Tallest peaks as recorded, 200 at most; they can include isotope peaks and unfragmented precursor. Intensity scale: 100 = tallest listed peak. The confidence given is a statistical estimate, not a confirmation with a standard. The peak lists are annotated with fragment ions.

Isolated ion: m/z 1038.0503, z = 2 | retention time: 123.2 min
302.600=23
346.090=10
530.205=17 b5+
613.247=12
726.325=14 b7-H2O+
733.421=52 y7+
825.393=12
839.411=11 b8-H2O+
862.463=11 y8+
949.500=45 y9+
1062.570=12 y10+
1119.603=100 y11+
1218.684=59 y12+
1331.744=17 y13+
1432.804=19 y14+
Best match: AIDDDLTLVGLSEGPTLAFK - 90%
Modifications: none; Precursor mass error: +1.3 ppm; Intensity explained: 86%; Bond coverage: 9 of 19; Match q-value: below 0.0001

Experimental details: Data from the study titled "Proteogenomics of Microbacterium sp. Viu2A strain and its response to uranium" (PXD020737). The specimen is from Microbacterium sp. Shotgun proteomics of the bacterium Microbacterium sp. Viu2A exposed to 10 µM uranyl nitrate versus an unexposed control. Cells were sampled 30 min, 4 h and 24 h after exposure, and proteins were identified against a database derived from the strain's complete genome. Sample details: strain: Viu2A. Peptides were produced with trypsin as the protease. MS used: Q Exactive HF.